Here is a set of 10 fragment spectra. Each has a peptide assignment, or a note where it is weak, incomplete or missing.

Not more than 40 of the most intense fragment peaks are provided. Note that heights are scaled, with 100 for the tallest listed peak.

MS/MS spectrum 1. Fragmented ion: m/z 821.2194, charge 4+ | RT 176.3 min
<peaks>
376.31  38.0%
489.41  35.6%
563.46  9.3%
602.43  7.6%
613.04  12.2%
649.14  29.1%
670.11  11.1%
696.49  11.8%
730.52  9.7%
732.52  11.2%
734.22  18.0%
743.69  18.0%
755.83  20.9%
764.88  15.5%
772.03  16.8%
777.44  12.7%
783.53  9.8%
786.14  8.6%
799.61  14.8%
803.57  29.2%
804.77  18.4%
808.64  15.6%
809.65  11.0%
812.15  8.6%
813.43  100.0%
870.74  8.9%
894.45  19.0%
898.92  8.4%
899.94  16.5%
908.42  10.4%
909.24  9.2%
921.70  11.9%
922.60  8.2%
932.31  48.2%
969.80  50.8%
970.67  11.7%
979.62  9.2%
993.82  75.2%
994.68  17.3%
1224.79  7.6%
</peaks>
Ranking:
* [TMT6plex]-DIPN[Deamidated]GATLLVGGFGLC[Carbamidomethyl]GIPENLIGALLK[TMT6plex] - likely
Fragment ions: {"y1": 376.31, "y2": 489.41, "y3": 602.43, "y10²⁺": 649.14, "y5": 730.52, "y12²⁺": 734.22, "b14²⁺": 772.03, "y14²⁺": 870.74, "y15²⁺": 898.92, "b16²⁺": 908.42, "b18²⁺": 993.82, "b10": 1224.79}

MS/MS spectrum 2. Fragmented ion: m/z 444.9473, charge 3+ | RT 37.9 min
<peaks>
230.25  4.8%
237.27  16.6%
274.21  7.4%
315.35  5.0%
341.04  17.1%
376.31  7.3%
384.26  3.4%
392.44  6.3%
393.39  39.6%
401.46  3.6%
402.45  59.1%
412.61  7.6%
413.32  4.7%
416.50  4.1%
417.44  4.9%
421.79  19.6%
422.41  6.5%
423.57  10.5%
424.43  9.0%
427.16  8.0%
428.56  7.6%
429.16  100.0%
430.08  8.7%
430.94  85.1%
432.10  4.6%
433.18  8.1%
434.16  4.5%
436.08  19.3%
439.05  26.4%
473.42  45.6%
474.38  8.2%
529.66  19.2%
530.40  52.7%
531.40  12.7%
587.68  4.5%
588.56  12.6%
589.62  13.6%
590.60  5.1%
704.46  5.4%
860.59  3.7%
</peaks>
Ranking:
* K[TMT6plex]SSATVGPK[TMT6plex] - unlikely
* [TMT6plex]-KSSATVGPK[TMT6plex] - unlikely
Fragment ions (first sequence): {"y2²⁺": 237.27, "y4²⁺": 315.35, "y1": 376.31, "y6-H2O²⁺": 392.44, "b6-H2O²⁺": 393.39, "y6²⁺": 401.46, "b6²⁺": 402.45, "a2": 417.44, "b7-H2O²⁺": 421.79, "b7²⁺": 430.94, "y7-H2O²⁺": 436.08, "prec-H2O³⁺": 439.05, "y2": 473.42, "y2 iso1": 474.38, "y3": 530.40, "y3 iso1": 531.40, "b5": 704.46, "b7": 860.59}

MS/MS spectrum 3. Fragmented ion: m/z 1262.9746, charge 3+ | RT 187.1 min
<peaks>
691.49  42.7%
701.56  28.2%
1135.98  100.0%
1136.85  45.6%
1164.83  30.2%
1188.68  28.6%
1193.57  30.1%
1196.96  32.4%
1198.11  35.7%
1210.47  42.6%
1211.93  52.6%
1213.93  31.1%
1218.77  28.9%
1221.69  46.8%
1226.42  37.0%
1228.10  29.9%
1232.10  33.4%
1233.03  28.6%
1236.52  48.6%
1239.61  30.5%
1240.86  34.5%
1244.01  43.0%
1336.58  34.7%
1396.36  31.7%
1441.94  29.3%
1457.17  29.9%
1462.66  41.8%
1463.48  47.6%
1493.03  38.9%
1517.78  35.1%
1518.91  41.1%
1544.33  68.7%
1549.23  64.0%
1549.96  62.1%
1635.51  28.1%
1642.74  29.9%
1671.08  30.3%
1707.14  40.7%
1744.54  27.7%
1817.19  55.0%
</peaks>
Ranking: unknown

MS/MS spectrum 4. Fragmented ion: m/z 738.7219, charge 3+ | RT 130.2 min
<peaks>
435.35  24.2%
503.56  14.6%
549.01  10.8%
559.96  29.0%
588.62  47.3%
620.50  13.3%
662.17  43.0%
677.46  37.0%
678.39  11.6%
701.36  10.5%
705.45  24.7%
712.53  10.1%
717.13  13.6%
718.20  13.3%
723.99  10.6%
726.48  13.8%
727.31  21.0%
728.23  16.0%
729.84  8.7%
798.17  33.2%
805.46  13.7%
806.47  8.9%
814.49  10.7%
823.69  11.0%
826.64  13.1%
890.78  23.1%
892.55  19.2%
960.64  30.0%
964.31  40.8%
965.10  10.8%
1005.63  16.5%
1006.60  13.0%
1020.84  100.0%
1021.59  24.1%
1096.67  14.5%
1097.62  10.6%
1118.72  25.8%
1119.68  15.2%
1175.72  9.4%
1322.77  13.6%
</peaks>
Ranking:
* [TMT6plex]-LQQGYN[Deamidated]AIGFSQGGQFLR - possible
* [TMT6plex]-LQQ[Deamidated]GYNAIGFSQGGQFLR - unlikely
* [TMT6plex]-LQ[Deamidated]QGYNAIGFSQGGQFLR - unlikely
Fragment ions (first sequence): {"y3": 435.35, "y10²⁺": 549.01, "b9²⁺": 588.62, "y5": 620.50, "b10²⁺": 662.17, "y6": 677.46, "y6 iso1": 678.39, "b11²⁺": 705.45, "b13²⁺": 798.17, "y7": 805.46, "y7 iso1": 806.47, "b14²⁺": 826.64, "b15²⁺": 890.78, "y8": 892.55, "b16²⁺": 964.31, "b7": 1005.63, "b7 iso1": 1006.60, "b17²⁺": 1020.84, "y10": 1096.67, "y10 iso1": 1097.62, "b8": 1118.72, "b8 iso1": 1119.68, "b9": 1175.72, "b10": 1322.77}

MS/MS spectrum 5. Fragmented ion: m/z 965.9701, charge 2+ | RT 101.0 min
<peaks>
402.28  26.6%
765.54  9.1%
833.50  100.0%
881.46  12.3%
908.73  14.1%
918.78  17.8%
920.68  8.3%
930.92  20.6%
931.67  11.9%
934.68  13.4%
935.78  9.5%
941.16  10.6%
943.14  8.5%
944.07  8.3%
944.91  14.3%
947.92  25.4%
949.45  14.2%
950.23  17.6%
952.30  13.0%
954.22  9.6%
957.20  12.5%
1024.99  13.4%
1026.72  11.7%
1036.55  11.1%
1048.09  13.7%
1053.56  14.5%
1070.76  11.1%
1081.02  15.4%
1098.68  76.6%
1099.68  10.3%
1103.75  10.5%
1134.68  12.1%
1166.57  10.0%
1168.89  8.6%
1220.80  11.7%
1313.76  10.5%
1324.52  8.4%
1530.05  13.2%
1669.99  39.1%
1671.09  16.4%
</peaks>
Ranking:
* [TMT6plex]-GDQSTDYGIFQIN[Deamidated]SR - probable
* [TMT6plex]-GDQSTDYGIFQ[Deamidated]INSR - unlikely
Fragment ions (first sequence): {"b2": 402.28, "y6": 765.54, "b6": 833.50, "prec-H2O²⁺": 957.20, "b8-NH3": 1036.55, "b8": 1053.56, "y9": 1098.68, "y9 iso1": 1099.68, "b9": 1166.57, "b10": 1313.76, "b13": 1669.99, "b13 iso1": 1671.09}

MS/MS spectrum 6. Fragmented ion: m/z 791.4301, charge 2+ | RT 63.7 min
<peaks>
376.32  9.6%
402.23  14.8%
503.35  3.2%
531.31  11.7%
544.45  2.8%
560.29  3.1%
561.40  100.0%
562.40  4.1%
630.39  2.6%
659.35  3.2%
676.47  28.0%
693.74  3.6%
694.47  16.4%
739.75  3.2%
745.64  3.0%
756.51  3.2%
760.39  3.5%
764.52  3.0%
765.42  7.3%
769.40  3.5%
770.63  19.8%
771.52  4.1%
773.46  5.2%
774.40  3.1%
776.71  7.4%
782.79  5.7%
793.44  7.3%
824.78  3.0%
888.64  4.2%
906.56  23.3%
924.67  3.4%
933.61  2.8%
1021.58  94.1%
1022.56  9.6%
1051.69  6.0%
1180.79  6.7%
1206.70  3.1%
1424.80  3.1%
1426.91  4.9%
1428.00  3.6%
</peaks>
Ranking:
* [TMT6plex]-GDEYVIN[Deamidated]GQK[TMT6plex] - confident
Fragment ions: {"y1": 376.32, "b2": 402.23, "a3": 503.35, "b3": 531.31, "y3-NH3": 544.45, "y3": 561.40, "y3 iso1": 562.40, "y4-NH3": 659.35, "y4": 676.47, "b4": 694.47, "a5": 765.42, "b5": 793.44, "y6": 888.64, "b6": 906.56, "b7": 1021.58, "b7 iso1": 1022.56, "y7": 1051.69, "y8": 1180.79, "b9": 1206.70}

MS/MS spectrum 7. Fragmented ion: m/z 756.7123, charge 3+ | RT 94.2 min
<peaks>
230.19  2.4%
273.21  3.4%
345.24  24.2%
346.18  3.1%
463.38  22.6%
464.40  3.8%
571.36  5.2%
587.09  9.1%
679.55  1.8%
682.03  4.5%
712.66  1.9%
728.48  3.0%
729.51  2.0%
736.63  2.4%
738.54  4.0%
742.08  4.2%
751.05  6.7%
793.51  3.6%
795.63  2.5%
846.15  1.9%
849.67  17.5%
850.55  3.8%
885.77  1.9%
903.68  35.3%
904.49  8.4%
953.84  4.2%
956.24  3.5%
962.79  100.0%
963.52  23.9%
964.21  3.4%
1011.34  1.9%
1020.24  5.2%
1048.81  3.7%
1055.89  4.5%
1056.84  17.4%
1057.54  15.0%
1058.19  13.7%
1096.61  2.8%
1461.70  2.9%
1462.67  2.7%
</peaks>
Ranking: no confident match

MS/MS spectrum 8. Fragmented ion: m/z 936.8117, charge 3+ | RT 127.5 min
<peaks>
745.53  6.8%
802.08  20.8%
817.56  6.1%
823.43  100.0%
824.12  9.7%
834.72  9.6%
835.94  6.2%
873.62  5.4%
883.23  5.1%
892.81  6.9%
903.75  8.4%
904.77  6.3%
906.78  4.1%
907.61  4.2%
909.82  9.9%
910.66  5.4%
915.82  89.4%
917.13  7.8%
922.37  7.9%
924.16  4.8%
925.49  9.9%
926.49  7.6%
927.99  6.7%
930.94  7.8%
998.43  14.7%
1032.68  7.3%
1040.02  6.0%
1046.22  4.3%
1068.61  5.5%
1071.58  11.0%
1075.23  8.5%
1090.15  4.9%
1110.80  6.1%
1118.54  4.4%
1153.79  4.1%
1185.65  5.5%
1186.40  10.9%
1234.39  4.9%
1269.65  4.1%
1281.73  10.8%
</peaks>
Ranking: none found

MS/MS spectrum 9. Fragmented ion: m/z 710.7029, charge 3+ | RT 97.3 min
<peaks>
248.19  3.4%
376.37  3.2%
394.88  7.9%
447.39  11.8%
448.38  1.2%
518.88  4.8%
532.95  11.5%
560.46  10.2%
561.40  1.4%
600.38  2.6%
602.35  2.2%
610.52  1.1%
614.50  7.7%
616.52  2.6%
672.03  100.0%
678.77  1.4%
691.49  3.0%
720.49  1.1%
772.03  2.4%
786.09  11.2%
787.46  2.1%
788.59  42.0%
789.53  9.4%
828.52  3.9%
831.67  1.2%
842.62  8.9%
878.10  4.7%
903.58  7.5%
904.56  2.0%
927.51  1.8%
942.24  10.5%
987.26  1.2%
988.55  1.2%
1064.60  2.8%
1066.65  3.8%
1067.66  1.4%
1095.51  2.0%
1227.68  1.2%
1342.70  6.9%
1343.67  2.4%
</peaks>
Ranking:
* [TMT6plex]-Q[Ammonia-loss]GDEVSVHYDPMIAK[TMT6plex] - likely
Fragment ions: {"y1": 376.37, "y5²⁺": 394.88, "y2": 447.39, "y2 iso1": 448.38, "b8²⁺": 532.95, "y3": 560.46, "y3 iso1": 561.40, "y8²⁺": 602.35, "b9²⁺": 614.50, "b10²⁺": 672.03, "y4": 691.49, "b12²⁺": 786.09, "y5": 788.59, "y5 iso1": 789.53, "b6": 828.52, "b13²⁺": 842.62, "b14²⁺": 878.10, "y6": 903.58, "y6 iso1": 904.56, "b7": 927.51, "b8": 1064.60, "y7": 1066.65, "y7 iso1": 1067.66, "b9": 1227.68, "b10": 1342.70, "b10 iso1": 1343.67}

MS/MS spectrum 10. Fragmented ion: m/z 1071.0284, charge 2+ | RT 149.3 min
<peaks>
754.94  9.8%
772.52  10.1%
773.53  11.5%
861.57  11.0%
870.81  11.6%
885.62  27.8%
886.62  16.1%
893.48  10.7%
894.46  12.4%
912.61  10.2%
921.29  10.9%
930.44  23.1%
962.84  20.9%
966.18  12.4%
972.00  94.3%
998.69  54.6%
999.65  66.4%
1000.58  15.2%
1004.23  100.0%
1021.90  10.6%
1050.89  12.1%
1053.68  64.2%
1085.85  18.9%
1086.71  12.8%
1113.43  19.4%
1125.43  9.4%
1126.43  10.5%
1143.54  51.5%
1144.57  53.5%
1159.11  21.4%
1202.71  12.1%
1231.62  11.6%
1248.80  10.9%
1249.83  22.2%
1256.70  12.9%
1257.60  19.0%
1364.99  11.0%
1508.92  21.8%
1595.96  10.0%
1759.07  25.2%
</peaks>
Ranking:
* [TMT6plex]-LSDGGLLLSYDGSSYTTY - probable
Fragment ions: {"b6": 772.52, "b7": 885.62, "b7 iso1": 886.62, "y8": 893.48, "b8": 998.69, "b9": 1085.85, "b9 iso1": 1086.71, "y10": 1143.54, "b10": 1248.80, "y11": 1256.70}

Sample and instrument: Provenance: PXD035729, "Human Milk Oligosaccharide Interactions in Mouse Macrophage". The sample material stems from Mus musculus. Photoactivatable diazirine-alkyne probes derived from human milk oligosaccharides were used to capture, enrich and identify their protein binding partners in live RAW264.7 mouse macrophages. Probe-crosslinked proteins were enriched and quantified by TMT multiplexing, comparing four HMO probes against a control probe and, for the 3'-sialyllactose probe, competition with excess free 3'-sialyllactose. Cleavage enzyme: trypsin. Method used for fragmentation: CID. The fragment scans are low resolution (about ±0.5 m/z).